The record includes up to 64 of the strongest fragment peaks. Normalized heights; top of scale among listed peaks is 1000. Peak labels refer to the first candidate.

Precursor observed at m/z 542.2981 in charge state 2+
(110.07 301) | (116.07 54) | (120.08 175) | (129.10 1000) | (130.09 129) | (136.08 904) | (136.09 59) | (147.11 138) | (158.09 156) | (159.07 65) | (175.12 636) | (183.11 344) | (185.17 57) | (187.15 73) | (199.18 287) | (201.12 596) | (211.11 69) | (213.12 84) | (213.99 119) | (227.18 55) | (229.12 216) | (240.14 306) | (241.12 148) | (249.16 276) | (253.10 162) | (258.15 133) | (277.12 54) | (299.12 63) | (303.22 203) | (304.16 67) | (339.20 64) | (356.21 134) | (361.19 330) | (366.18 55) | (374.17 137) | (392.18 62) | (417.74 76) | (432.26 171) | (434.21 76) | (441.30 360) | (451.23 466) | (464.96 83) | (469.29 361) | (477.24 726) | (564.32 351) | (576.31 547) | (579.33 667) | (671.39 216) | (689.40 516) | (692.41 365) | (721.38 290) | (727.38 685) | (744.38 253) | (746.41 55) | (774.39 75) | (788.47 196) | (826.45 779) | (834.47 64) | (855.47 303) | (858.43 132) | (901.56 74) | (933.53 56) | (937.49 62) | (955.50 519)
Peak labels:
175.12: y1 +R
304.16: y2 +E
451.23: y3 +F
564.32: y4 +L
727.38: y5 +Y
826.45: y6 +V
955.50: y7 +E
258.15: b2 +KE
158.09: y1-NH3
434.21: y3-NH3
937.49: y7-H2O
240.14: b2-H2O
241.12: b2-NH3
339.20: b3-H2O
374.17: internal EVY-H2O
392.18: internal EVY
120.08: immonium F
136.08: immonium Y
Top candidate: KEVYLFER
ID confidence: 0.99
Modifications: none | Mass error: +5.2 ppm | Share of listed intensity explained: 35% | Protein match: Vacuolar protein sorting-associated protein 45 (VPS45, Q9NRW7) | Protein positions: 47-54 | Neutral mass: 1082.582 Da

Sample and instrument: The analysed material came from Homo sapiens. The data were collected using HCD fragmentation.